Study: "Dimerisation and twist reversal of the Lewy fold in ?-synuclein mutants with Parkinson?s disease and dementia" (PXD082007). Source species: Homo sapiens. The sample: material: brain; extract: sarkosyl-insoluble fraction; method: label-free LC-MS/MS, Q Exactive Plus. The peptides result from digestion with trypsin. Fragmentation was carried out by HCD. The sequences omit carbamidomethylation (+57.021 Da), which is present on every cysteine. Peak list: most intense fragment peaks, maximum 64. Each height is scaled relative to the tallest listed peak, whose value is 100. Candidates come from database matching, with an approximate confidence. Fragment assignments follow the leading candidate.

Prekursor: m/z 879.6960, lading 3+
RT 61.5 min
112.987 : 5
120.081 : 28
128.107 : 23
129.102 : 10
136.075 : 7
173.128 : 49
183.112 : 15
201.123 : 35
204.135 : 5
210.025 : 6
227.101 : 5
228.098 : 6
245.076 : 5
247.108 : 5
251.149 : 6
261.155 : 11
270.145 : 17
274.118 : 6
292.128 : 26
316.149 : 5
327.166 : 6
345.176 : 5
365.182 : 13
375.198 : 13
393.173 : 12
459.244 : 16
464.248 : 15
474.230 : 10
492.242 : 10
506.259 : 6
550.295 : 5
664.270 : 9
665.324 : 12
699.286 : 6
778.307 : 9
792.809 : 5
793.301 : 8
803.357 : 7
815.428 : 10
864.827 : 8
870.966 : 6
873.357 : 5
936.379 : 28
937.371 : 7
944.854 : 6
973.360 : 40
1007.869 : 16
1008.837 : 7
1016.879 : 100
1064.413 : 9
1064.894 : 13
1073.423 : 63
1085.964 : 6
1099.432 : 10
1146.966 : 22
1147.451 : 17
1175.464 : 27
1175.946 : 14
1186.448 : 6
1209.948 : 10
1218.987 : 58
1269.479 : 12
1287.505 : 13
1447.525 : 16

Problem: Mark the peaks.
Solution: {"imm F": 120.081, "y1-H2O+": 129.102, "imm Y": 136.075, "a2+": 173.128, "b2-H2O+": 183.112, "b2+": 201.123, "y2+": 204.135, "y3+": 261.155, "b3-H2O+": 270.145, "internal SGF-H2O": 274.118, "internal SGF": 292.128, "b4-H2O+": 327.166, "b4+": 345.176, "y4+": 375.198, "internal TSGF": 393.173, "a5+": 464.248, "b5-H2O+": 474.230, "b5+": 492.242, "y6+": 664.270, "y7+": 778.307, "y14++": 792.809, "y16++": 864.827, "y9+": 936.379, "y17++": 944.854, "y18++": 973.360, "y19-H2O++": 1007.869, "y19++": 1016.879, "y20-H2O++": 1064.413, "y20-NH3++": 1064.894, "y20++": 1073.423, "y10+": 1099.432, "y21++": 1146.966, "y22++": 1175.464, "y23++": 1218.987, "y12+": 1287.505}

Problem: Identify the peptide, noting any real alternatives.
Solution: VTSGFISGCSGHCTSYGTNCENGGK (near certain)

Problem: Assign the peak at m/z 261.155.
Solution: m/z 261.155 corresponds to y3+, i.e. the last 3 residues (GGK), charge 1+.

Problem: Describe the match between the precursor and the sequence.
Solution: Compared with the calculated m/z (879.6969), the error amounts to -1.1 ppm.